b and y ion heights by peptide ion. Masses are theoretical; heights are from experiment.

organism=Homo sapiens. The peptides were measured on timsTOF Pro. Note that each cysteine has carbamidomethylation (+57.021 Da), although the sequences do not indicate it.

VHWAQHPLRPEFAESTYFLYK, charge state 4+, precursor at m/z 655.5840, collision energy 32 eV
237.135=61.4 <b2>
310.176=32.9 <y2>
423.260=81.4 <y3>
570.329=100.0 <y4>
676.355=55.7 <b11++>
733.392=49.3 <y5>
749.889=74.3 <b12++>
759.369=67.1 <b6>
785.407=99.3 <b13++>
825.912=54.3 <y13++>
834.440=21.4 <y6>
849.929=44.3 <b14++>
882.454=90.0 <y14++>
921.472=26.4 <y7>
930.980=44.3 <y15++>
1050.514=85.7 <y8>

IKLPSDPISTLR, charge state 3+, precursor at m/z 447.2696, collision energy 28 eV
242.186=27.8 <b2>
343.713=35.7 <y6++>
355.270=43.7 <b3>
389.251=25.6 <y3>
401.227=17.0 <y7++>
476.279=100.0 <b9++>
476.283=35.2 <y4>
549.811=39.3 <y10++>
589.367=20.3 <y5>
654.382=34.9 <b6>
686.420=29.4 <y6>
751.435=28.3 <b7>
801.446=23.9 <y7>
888.479=19.5 <y8>

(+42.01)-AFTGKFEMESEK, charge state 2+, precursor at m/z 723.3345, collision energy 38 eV
261.123=40.1 <b2>
362.171=72.9 <b3>
363.187=42.0 <y3>
492.230=61.7 <y4>
547.287=71.6 <b5>
623.271=30.9 <y5>
694.356=60.5 <b6>
752.313=57.4 <y6>
823.398=30.2 <b7>
899.382=100.0 <y7>
954.439=59.3 <b8>
1027.476=15.4 <y8>
1083.482=54.9 <b9>
1084.498=82.1 <y9>
1185.546=18.5 <y10>
1299.556=33.3 <b11>

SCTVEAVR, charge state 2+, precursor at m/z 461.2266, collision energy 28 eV
345.224=54.2 <y3>
349.118=36.1 <b3>
474.267=31.0 <y4>
573.336=18.5 <y5>
674.383=100.0 <y6>

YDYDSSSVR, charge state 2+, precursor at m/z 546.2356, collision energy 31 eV
442.161=51.8 <b3>
448.251=43.7 <y4>
535.283=93.5 <y5>
557.188=57.3 <b4>
650.310=66.8 <y6>
813.374=100.0 <y7>
928.401=27.6 <y8>

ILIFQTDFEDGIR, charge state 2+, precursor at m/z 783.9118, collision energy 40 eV
227.175=97.9 <b2>
340.259=86.1 <b3>
345.224=100.0 <y3>
460.251=57.6 <y4>
589.294=46.5 <y5>
716.434=37.5 <b6>
736.362=31.9 <y6>
831.461=98.6 <b7>
851.389=61.8 <y7>
952.437=41.7 <y8>
1080.496=77.8 <y9>
1227.564=56.2 <y10>
1340.648=6.2 <y11>

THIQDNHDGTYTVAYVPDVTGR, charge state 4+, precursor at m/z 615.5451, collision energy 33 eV
239.114=26.6 <b2>
322.672=29.3 <y6++>
333.188=30.6 <y3>
352.198=12.5 <b3>
432.257=19.0 <y4>
480.257=20.1 <b4>
481.210=14.5 <b8++>
509.720=28.3 <b9++>
547.283=31.8 <y5>
560.244=29.1 <b10++>
595.283=22.3 <b5>
641.776=27.3 <b11++>
644.336=100.0 <y6>
692.300=28.6 <b12++>
709.326=19.5 <b6>
741.834=54.2 <b13++>
743.405=12.5 <y7>
777.353=28.1 <b14++>
807.394=17.5 <y15++>
846.385=14.0 <b7>
906.468=21.3 <y8>
961.412=23.3 <b8>
977.505=18.5 <y9>
1018.434=10.3 <b9>
1119.481=21.3 <b10>
1282.545=13.0 <b11>
1383.592=5.5 <b12>
1553.698=10.3 <b14>

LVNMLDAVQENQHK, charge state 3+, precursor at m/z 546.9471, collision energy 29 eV
284.172=52.7 <y2>
327.203=33.1 <b3>
412.230=32.3 <y3>
441.725=39.6 <y7++>
477.244=39.6 <y8++>
526.273=61.9 <y4>
534.757=45.8 <y9++>
591.299=29.6 <y10++>
655.316=45.8 <y5>
656.819=14.6 <y11++>
686.354=25.8 <b6>
713.841=25.8 <y12++>
783.374=100.0 <y6>
882.443=60.8 <y7>
953.480=13.1 <y8>
1068.507=51.6 <y9>
1181.591=24.6 <y10>

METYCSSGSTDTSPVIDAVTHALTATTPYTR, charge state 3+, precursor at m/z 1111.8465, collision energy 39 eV
525.201=56.1 <b4>
536.283=23.0 <y4>
637.330=42.5 <y5>
666.849=49.6 <y12++>
685.232=6.5 <b5>
738.378=59.0 <y6>
772.264=66.2 <b6>
809.415=41.7 <y7>
910.463=43.9 <y8>
916.318=37.4 <b8>
1007.534=74.8 <y19++>
1023.547=45.3 <y9>
1058.058=55.4 <y20++>
1155.996=56.8 <b22++>
1209.611=100.0 <y23++>
1238.122=79.8 <y24++>
1263.062=85.6 <b24++>
1281.638=20.1 <y25++>
1325.154=28.1 <y26++>
1405.169=89.2 <y27++>

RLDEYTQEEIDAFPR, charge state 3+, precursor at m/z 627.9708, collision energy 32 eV
272.172=30.1 <y2>
385.219=34.0 <b3>
419.240=64.1 <y3>
490.277=100.0 <y4>
514.262=96.0 <b4>
605.304=9.9 <y5>
677.325=86.7 <b5>
718.388=46.3 <y6>
778.373=53.7 <b6>
847.431=53.7 <y7>
906.432=26.1 <b7>
976.473=39.4 <y8>
1035.474=30.5 <b8>
1104.532=29.6 <y9>
1164.517=4.9 <b9>

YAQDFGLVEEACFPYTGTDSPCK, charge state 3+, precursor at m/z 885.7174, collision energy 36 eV
363.166=6.2 <b3>
404.196=34.3 <y3>
478.193=76.7 <b4>
491.228=55.5 <y4>
563.248=93.2 <y10++>
606.255=62.3 <y5>
625.262=13.7 <b5>
636.782=60.9 <y11++>
682.283=56.8 <b6>
716.797=84.2 <y12++>
764.324=69.9 <y7>
795.367=45.2 <b7>
865.372=53.4 <y8>
881.358=69.2 <y15++>
894.436=34.3 <b8>
1023.478=47.3 <b9>
1028.435=35.6 <y9>
1125.488=93.2 <y10>
1146.993=50.7 <y20++>
1152.521=15.1 <b10>
1223.558=32.9 <b11>
1272.557=28.8 <y11>
1383.589=100.0 <b12>
1432.587=21.9 <y12>

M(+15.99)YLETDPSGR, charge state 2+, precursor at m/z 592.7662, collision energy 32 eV
311.106=57.1 <b2>
416.225=100.0 <y4>
424.190=83.3 <b3>
531.252=21.0 <y5>
553.233=30.5 <b4>
632.300=39.1 <y6>
654.280=43.8 <b5>
761.342=55.4 <y7>
874.427=69.1 <y8>
1037.490=24.0 <y9>

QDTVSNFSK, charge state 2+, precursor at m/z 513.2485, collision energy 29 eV
234.145=46.2 <y2>
381.213=53.2 <y3>
495.256=52.6 <y4>
582.288=100.0 <y5>
681.357=73.7 <y6>
782.404=50.9 <y7>
897.431=38.6 <y8>